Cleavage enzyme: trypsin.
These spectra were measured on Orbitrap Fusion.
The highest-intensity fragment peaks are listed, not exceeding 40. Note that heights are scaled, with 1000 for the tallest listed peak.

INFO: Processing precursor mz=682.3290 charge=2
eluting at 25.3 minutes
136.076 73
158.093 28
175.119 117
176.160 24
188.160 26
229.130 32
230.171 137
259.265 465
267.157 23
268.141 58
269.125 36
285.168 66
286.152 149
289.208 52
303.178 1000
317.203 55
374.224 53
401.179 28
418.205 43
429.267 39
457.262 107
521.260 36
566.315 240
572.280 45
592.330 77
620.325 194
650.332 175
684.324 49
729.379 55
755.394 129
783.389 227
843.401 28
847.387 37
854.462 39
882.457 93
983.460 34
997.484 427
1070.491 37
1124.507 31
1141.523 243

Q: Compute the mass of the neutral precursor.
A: Result 1362.643 Da; calc: (m/z − 1.00728) × 2.

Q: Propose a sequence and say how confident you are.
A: [TMT6plex]-SGM[Oxidation]YYVN[Deamidated]QR
Confidence: near certain

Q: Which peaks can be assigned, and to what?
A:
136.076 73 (imm(Y))
158.093 28 (y(1)-NH3)
175.119 117 (y(1))
176.160 24 (?)
188.160 26 (?)
229.130 32 (?)
230.171 137 (whole tag)
259.265 465 (?)
267.157 23 (?)
268.141 58 (?)
269.125 36 (?)
285.168 66 (y(2)-H2O)
286.152 149 (y(2)-NH3)
289.208 52 (a(1))
303.178 1000 (y(2))
317.203 55 (b(1))
374.224 53 (b(2))
401.179 28 (y(3)-NH3)
418.205 43 (y(3))
429.267 39 (?)
457.262 107 (b(3)-CH4SO)
521.260 36 (b(3))
566.315 240 (?)
572.280 45 (?)
592.330 77 (?)
620.325 194 (b(4)-CH4SO)
650.332 175 (parent-CH4SO²⁺)
684.324 49 (b(4))
729.379 55 (?)
755.394 129 (?)
783.389 227 (b(5)-CH4SO)
843.401 28 (y(6))
847.387 37 (b(5))
854.462 39 (?)
882.457 93 (b(6)-CH4SO)
983.460 34 (y(8)-CH4SO)
997.484 427 (b(7)-CH4SO)
1070.491 37 (?)
1124.507 31 (?)
1141.523 243 (?)

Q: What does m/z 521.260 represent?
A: At m/z 521.260: b(3), corresponding to the first 3 residues (SGM), charge 1+.

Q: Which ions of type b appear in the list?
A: b1, b2, b3, b4 and b5.

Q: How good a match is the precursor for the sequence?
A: Theory gives m/z 682.3293; the error is then -0.5 ppm.

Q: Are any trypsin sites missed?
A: There are none.